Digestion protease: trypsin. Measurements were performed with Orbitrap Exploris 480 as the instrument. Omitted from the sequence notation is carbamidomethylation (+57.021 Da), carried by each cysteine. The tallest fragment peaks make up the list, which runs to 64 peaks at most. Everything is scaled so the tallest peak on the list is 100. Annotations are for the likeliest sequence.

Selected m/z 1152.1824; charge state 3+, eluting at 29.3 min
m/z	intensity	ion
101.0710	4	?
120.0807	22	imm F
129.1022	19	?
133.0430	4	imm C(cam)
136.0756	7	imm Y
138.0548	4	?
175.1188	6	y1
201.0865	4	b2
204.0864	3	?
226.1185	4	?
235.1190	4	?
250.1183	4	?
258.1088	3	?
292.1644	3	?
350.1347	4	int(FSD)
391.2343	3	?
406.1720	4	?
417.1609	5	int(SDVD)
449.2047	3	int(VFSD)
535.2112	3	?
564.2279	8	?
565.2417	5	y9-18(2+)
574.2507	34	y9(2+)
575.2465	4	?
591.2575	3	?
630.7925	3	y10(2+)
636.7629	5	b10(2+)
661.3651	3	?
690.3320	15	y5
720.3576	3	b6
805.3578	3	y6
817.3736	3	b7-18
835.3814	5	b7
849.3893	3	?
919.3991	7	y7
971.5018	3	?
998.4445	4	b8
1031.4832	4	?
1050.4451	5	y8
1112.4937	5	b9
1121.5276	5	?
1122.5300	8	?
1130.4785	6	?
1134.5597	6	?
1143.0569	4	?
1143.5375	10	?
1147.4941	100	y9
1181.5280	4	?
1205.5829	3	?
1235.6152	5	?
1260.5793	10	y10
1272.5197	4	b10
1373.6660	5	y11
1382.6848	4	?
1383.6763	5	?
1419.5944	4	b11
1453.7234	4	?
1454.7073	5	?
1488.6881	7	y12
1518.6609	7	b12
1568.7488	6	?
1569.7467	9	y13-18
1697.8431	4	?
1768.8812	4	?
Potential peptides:
1. EALKDYDYNCFVFSDVDLIPMNDHNTYR (0.99)
Mods: only the fixed ones
Mass error: -0.8 ppm
Explained intensity: 64%
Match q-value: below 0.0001